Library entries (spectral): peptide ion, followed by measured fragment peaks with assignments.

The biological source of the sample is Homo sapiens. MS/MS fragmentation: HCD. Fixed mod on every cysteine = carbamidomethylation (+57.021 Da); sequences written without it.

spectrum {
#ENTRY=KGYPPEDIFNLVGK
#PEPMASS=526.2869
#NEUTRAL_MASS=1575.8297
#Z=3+
| peak_mz | Int. | label |
| :-: | :-: | :-: |
| 120.081 | 41 | imm(F) |
| 129.103 | 11 | y1-H2O |
| 130.087 | 3 | y1-NH3 |
| 136.077 | 3 | imm(Y) |
| 147.113 | 5 | y1 |
| 181.134 | 5 |  |
| 186.124 | 8 | b2 |
| 195.114 | 3 | internal PP |
| 200.140 | 5 | internal NL-CO |
| 201.124 | 14 | internal DI-CO |
| 204.135 | 40 | y2 |
| 209.627 | 7 |  |
| 223.624 | 5 | b4++ |
| 227.103 | 6 | internal PE |
| 228.135 | 9 | internal NL |
| 229.119 | 3 | internal DI |
| 247.144 | 3 |  |
| 262.119 | 26 | internal FN |
| 272.150 | 5 | b5++ |
| 283.177 | 3 |  |
| 303.203 | 29 | y3 |
| 318.146 | 3 | internal GYP |
| 324.156 | 5 | internal PPE |
| 327.203 | 6 | internal NLV |
| 330.182 | 3 |  |
| 331.178 | 5 | b3-H2O |
| 336.674 | 4 | b6++ |
| 339.204 | 5 | y6++ |
| 342.130 | 12 | internal PED |
| 349.188 | 29 | b3 |
| 375.204 | 26 | internal IFN |
| 394.185 | 3 | b7++ |
| 416.288 | 16 | y4 |
| 418.247 | 5 | a4 |
| 421.173 | 3 |  |
| 428.229 | 7 | b4-H2O |
| 439.184 | 46 | internal PPED |
| 446.240 | 66 | b4 |
| 474.270 | 5 | internal FNLV |
| 490.232 | 3 | internal DIFN |
| 513.305 | 6 | y5-NH3 |
| 530.332 | 38 | y5 |
| 541.299 | 3 |  |
| 543.296 | 4 | b5 |
| 552.269 | 3 | internal PPEDI |
| 566.308 | 2 | y10++ |
| 602.250 | 3 |  |
| 603.314 | 2 |  |
| 614.832 | 3 | y11++ |
| 644.343 | 4 | a6 |
| 660.373 | 4 | y6-NH3 |
| 672.337 | 18 | b6 |
| 677.400 | 94 | y6 |
| 759.370 | 3 | a7 |
| 769.353 | 9 | b7-H2O |
| 787.364 | 100 | b7 |
| 790.486 | 12 | y7 |
| 872.453 | 5 | a8 |
| 882.434 | 6 | b8-H2O |
| 900.449 | 29 | b8 |
| 905.511 | 23 | y8 |
| 1034.549 | 4 | y9 |
| 1047.523 | 3 | b9 |
| 1161.565 | 5 | b10 |
}
Probability correct: 0.99

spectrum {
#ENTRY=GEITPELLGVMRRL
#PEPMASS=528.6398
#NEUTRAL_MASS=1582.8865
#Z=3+
| peak_mz | Int. | label |
| :-: | :-: | :-: |
| 120.081 | 3 |  |
| 124.040 | 2 |  |
| 129.103 | 2 |  |
| 141.066 | 9 |  |
| 142.123 | 1 |  |
| 159.077 | 17 | a2 |
| 175.120 | 6 |  |
| 187.072 | 17 | b2 |
| 187.145 | 7 | internal IT-CO |
| 197.129 | 2 | internal IT-H2O |
| 199.109 | 5 | internal TP |
| 199.181 | 2 |  |
| 215.140 | 10 | internal IT |
| 227.104 | 6 | internal PE |
| 247.108 | 2 |  |
| 272.161 | 2 | a3 |
| 300.157 | 8 | b3 |
| 328.152 | 2 | internal TPE |
| 340.188 | 4 | internal PEL |
| 366.221 | 1 | y6++ |
| 395.239 | 17 |  |
| 401.204 | 8 | b4 |
| 411.250 | 5 |  |
| 422.765 | 2 | y7++ |
| 428.921 | 3 | y11+++ |
| 479.306 | 11 | y8++ |
| 522.637 | 2 | precursor-H2O+++ |
| 522.970 | 2 | precursor-H2O+++ isotope |
| 543.828 | 8 | y9++ |
| 575.340 | 3 |  |
| 583.843 | 6 | y10-NH3++ |
| 592.355 | 100 | y10++ |
| 620.865 | 11 |  |
| 631.325 | 1 |  |
| 642.879 | 49 | y11++ |
| 647.871 | 2 |  |
| 648.373 | 2 |  |
| 677.408 | 2 |  |
| 690.407 | 3 |  |
| 699.421 | 32 | y12++ |
| 699.923 | 33 | y12++ isotope |
| 714.411 | 6 | y6-NH3 |
| 731.440 | 4 | y6 |
| 821.489 | 5 |  |
| 827.500 | 3 | y7-NH3 |
| 844.528 | 3 | y7 |
| 940.578 | 2 | y8-NH3 |
| 957.601 | 2 | y8 |
| 1069.619 | 1 | y9-NH3 |
}
Probability correct: 0.99

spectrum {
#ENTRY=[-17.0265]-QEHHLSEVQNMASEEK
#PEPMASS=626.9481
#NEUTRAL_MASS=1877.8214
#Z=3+
| peak_mz | Int. | label |
| :-: | :-: | :-: |
| 110.072 | 15 | imm(H) |
| 120.081 | 9 |  |
| 129.103 | 23 | y1-H2O |
| 136.076 | 8 |  |
| 147.113 | 11 | y1 |
| 166.087 | 23 |  |
| 171.149 | 12 |  |
| 175.120 | 11 |  |
| 201.124 | 15 | internal LS |
| 202.083 | 34 |  |
| 229.119 | 34 | internal EV |
| 239.094 | 8 |  |
| 247.112 | 13 |  |
| 258.145 | 9 | y2-H2O |
| 276.155 | 7 | y2 |
| 284.008 | 25 |  |
| 294.952 | 35 |  |
| 306.160 | 10 |  |
| 313.026 | 42 |  |
| 358.161 | 31 | b6++ |
| 387.188 | 12 | y3-H2O |
| 413.678 | 22 | b7-H2O++ |
| 422.683 | 68 | b7++ |
| 429.199 | 14 |  |
| 455.208 | 10 |  |
| 458.221 | 13 |  |
| 459.706 | 11 | y8-H2O++ |
| 464.958 | 9 |  |
| 472.221 | 10 | b8++ |
| 478.975 | 7 |  |
| 480.731 | 8 |  |
| 487.203 | 13 | a4 |
| 492.233 | 53 | y4 |
| 509.996 | 8 |  |
| 515.199 | 38 | b4 |
| 518.678 | 8 |  |
| 521.292 | 8 |  |
| 536.252 | 11 | b9++ |
| 543.333 | 9 |  |
| 562.274 | 8 |  |
| 563.269 | 58 | y5 |
| 593.273 | 12 | b10++ |
| 654.364 | 11 |  |
| 659.287 | 10 |  |
| 694.311 | 27 | y6 |
| 697.311 | 10 | b6-H2O |
| 715.323 | 14 | b6 |
| 721.865 | 23 |  |
| 722.373 | 26 |  |
| 725.396 | 59 |  |
| 778.404 | 47 |  |
| 789.394 | 13 |  |
| 789.896 | 29 |  |
| 808.351 | 76 | y7 |
| 821.394 | 22 |  |
| 824.465 | 38 |  |
| 826.352 | 35 | b7-H2O |
| 844.360 | 100 | b7 |
| 895.486 | 13 |  |
| 919.387 | 13 | y8-NH3 |
| 936.414 | 28 | y8 |
| 943.426 | 62 | b8 |
| 961.267 | 8 |  |
| 1080.529 | 10 |  |
}
Probability correct: 0.99

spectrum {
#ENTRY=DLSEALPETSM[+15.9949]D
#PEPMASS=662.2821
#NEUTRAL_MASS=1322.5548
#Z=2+
| peak_mz | Int. | label |
| :-: | :-: | :-: |
| 120.081 | 13 |  |
| 129.102 | 3 |  |
| 136.076 | 5 |  |
| 152.071 | 2 |  |
| 173.092 | 5 | internal EA-CO |
| 175.118 | 3 |  |
| 185.128 | 2 | internal AL |
| 199.071 | 2 |  |
| 199.107 | 2 | internal PE-CO |
| 201.087 | 3 | internal EA |
| 201.123 | 37 | a2 |
| 217.080 | 12 | y2-CH4SO |
| 227.102 | 10 | internal PE |
| 229.117 | 17 | b2 |
| 235.075 | 5 | internal SM[+15.9949] |
| 249.123 | 8 |  |
| 270.108 | 5 | internal SEA-H2O |
| 277.117 | 8 |  |
| 281.079 | 19 | y2 |
| 284.123 | 5 |  |
| 286.102 | 2 |  |
| 288.118 | 26 | internal SEA |
| 288.203 | 3 |  |
| 298.139 | 7 | b3-H2O |
| 300.156 | 8 |  |
| 304.113 | 2 | y3-CH4SO |
| 310.140 | 5 | internal PET-H2O |
| 316.150 | 6 | b3 |
| 328.149 | 13 | internal PET |
| 356.127 | 3 |  |
| 368.112 | 12 | y3 |
| 383.193 | 2 |  |
| 385.134 | 3 |  |
| 397.170 | 3 |  |
| 401.202 | 5 | internal LSEA |
| 403.147 | 2 |  |
| 405.161 | 3 | y4-CH4SO |
| 415.183 | 3 | internal PETS |
| 427.182 | 8 | b4-H2O |
| 429.199 | 2 |  |
| 445.194 | 2 | b4 |
| 451.150 | 2 | y4-H2O |
| 469.159 | 13 | y4 |
| 470.224 | 3 |  |
| 480.210 | 5 |  |
| 481.191 | 2 |  |
| 488.234 | 5 | a5 |
| 498.219 | 22 | b5-H2O |
| 516.230 | 26 | b5 |
| 544.208 | 7 |  |
| 562.219 | 7 | internal PETSM[+15.9949] |
| 584.291 | 5 |  |
| 601.321 | 2 | a6 |
| 611.302 | 8 | b6-H2O |
| 629.320 | 4 | b6 |
| 631.254 | 20 | y6-CH4SO |
| 633.295 | 3 |  |
| 659.229 | 4 |  |
| 677.242 | 11 | y6-H2O |
| 695.252 | 100 | y6 |
| 780.364 | 2 |  |
| 808.341 | 8 | y7 |
| 818.411 | 2 |  |
| 819.372 | 2 |  |
}
Probability correct: 0.99

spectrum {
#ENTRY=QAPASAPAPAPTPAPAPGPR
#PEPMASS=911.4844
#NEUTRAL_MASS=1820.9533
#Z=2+
| peak_mz | Int. | label |
| :-: | :-: | :-: |
| 129.102 | 3 |  |
| 141.102 | 5 | internal AP-CO |
| 154.098 | 4 |  |
| 155.082 | 3 | internal PG |
| 169.097 | 10 | internal AP |
| 172.109 | 3 | a2 |
| 175.119 | 3 | y1 |
| 182.092 | 7 | b2-H2O |
| 199.108 | 3 | internal PT |
| 200.103 | 5 | b2 |
| 238.119 | 11 | internal PAS-H2O |
| 256.129 | 10 | internal PAS |
| 266.151 | 4 | internal PAP |
| 280.130 | 7 | b3-NH3 |
| 281.161 | 3 |  |
| 297.157 | 4 | b3 |
| 299.173 | 3 |  |
| 309.156 | 13 |  |
| 309.193 | 2 |  |
| 323.173 | 3 | internal PAPG |
| 327.167 | 11 | internal APAS |
| 337.187 | 6 | internal APAP |
| 350.183 | 4 | b4-H2O |
| 351.166 | 7 | b4-NH3 |
| 367.199 | 4 | internal PAPT |
| 368.193 | 2 | b4 |
| 409.220 | 3 | y4-NH3 |
| 419.205 | 3 |  |
| 420.188 | 9 |  |
| 424.221 | 1 | internal PASAP |
| 426.246 | 5 | y4 |
| 437.216 | 4 | b5-H2O |
| 455.225 | 3 | b5 |
| 467.261 | 2 |  |
| 477.246 | 3 |  |
| 480.258 | 3 | y5-NH3 |
| 490.241 | 3 |  |
| 491.227 | 5 |  |
| 495.257 | 4 | internal PASAPA |
| 508.253 | 5 | b6-H2O |
| 509.234 | 1 | b6-NH3 |
| 526.263 | 4 | b6 |
| 535.288 | 2 | internal PAPAPT |
| 594.336 | 7 | y6 |
| 736.893 | 1 |  |
| 762.424 | 11 | y8 |
| 845.173 | 1 |  |
| 863.479 | 2 | y9 |
| 960.526 | 25 | y10 |
| 1031.560 | 5 | y11 |
| 1111.588 | 2 | y12-NH3 |
| 1128.616 | 45 | y12 |
| 1199.649 | 9 | y13 |
| 1237.192 | 2 |  |
| 1252.677 | 3 |  |
| 1258.671 | 2 |  |
| 1279.683 | 2 | y14-NH3 |
| 1296.706 | 100 | y14 |
| 1367.734 | 10 | y15 |
| 1396.271 | 2 |  |
| 1454.776 | 7 | y16 |
| 1525.809 | 4 | y17 |
| 1622.864 | 10 | y18 |
| 1814.389 | 2 |  |
}
Probability correct: 0.99